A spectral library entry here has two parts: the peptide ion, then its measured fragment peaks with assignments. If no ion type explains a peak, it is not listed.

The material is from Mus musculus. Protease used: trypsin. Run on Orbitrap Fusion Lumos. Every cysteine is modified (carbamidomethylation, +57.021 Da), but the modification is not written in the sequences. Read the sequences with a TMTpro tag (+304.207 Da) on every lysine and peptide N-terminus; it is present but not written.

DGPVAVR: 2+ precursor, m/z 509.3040
112.087 27 R-NH3 immonium
143.118 66 internal VA-CO
155.081 78 internal GP
157.108 17 y1-H2O
158.092 85 y1-NH3
169.133 85 internal PV-CO
171.113 50 internal VA
175.119 397 y1
197.128 36 internal PV
254.149 102 internal GPV
257.160 57 y2-NH3
268.165 65 internal PVA
274.187 40 y2
305.214 31 cleaved tag
325.187 138 internal GPVA
328.198 77 y3-NH3
345.224 38 y3
367.233 16 internal PVAV
420.241 87 b1
449.267 14 a2
477.262 276 b2
524.318 13 y5-NH3
541.344 36 y5
574.315 19 b3
581.339 92 y6-NH3
598.366 999 y6
645.388 92 a4
673.383 123 b4
716.424 18 a5
744.420 59 b5
Conf.: 99%

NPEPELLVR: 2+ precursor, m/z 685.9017
158.092 70 y1-NH3
175.119 460 y1
257.161 90 y2-NH3
274.187 72 y2
305.214 178 cleaved tag
340.186 362 internal PEL
370.244 60 y3-NH3
387.271 53 y3
391.262 154 a1
419.257 615 b1
453.197 120 internal PEPE
453.270 229 internal PELL
483.329 49 y4-NH3
500.355 376 y4
516.309 38 b2
552.338 56 internal PELLV
566.281 118 internal PEPEL
617.357 73 a3
645.352 372 b3
677.387 40 precursor-NH3++
679.365 128 internal PEPELL
709.423 114 y6-NH3
726.450 999 y6
871.446 251 b5
935.518 76 y8-NH3
952.544 616 y8
984.530 123 b6
1097.613 46 b7
Conf.: 99%

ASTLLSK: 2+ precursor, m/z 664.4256
305.214 760 cleaved tag
348.256 238 a1
376.251 481 b1
451.319 999 y1
463.283 197 b2
536.336 70 a3
538.352 459 y2
546.320 90 b3-H2O
564.331 281 b3
649.419 133 a4
651.435 250 y3
659.403 95 b4-H2O
677.414 415 b4
762.502 83 a5
764.519 99 y4
772.487 41 b5-H2O
790.498 307 b5
859.520 53 b6-H2O
865.566 53 y5
877.528 98 b6
952.598 165 y6
Conf.: 99%

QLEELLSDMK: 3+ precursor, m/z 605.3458
199.180 18 internal LL-CO
203.066 16 internal SD
215.139 22 internal LE-CO
227.175 13 internal LL
241.082 31 internal EE-H2O
243.134 32 internal LE
259.092 46 internal EE
298.139 16 internal LSD-H2O
305.214 75 cleaved tag
316.150 15 internal LSD
372.176 15 internal LEE
405.278 33 a1
433.273 358 b1
451.320 402 y1
518.363 24 a2
529.330 13 b2-NH3
546.357 235 b2
582.360 256 y2
647.404 23 a3
675.399 356 b3
697.387 166 y3
766.408 33 y4-H2O
776.446 88 a4
784.419 306 y4
786.428 16 b4-H2O
804.441 999 b4
879.492 13 y5-H2O
889.530 51 a5
897.502 52 y5
899.515 16 b5-H2O
917.525 375 b5
1030.608 18 b6
1232.666 13 b8
Conf.: 99%

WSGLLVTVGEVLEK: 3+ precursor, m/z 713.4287
157.097 16 internal VG
159.092 12 W immonium
173.128 70 internal VT-CO
183.113 56 internal VT-H2O
185.165 34 internal LV-CO
187.071 42 internal GE
201.123 88 internal VT
213.160 17 internal LV
229.118 17 internal EV
243.134 11 internal LE
258.145 57 internal SGL
286.140 78 internal VGE
296.197 96 internal LVT-H2O
305.214 59 cleaved tag
314.207 15 internal LVT
357.213 14 internal VTVG
387.187 34 internal TVGE
451.320 381 y1
463.299 13 a1
491.294 77 b1
562.352 68 y2-H2O
578.326 45 b2
580.363 410 y2
617.337 11 b3-H2O
635.347 261 b3
693.447 360 y3
720.436 136 a4
748.431 999 b4
792.515 95 y4
833.520 54 a5
861.515 922 b5
903.546 12 y5-H2O
921.558 34 y5
932.588 19 a6
960.582 369 b6
978.578 129 y6
1043.620 397 b7-H2O
1061.631 266 b7
1077.647 19 y7
1142.689 80 b8-H2O
1178.694 17 y8
1199.712 11 b9-H2O
1217.721 42 b9
1346.761 29 b10
Conf.: 99%

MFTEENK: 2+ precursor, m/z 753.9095
120.081 148 F immonium
305.214 909 cleaved tag
408.260 269 a1
436.255 704 b1
451.320 999 y1
555.328 157 a2
565.364 232 y2
583.323 221 b2
684.371 147 b3
694.405 179 y3
813.413 331 b4
823.450 197 y4
914.459 85 a5
924.495 92 y5
942.454 213 b5
1056.502 199 b6
1071.561 144 y6
Conf.: 99%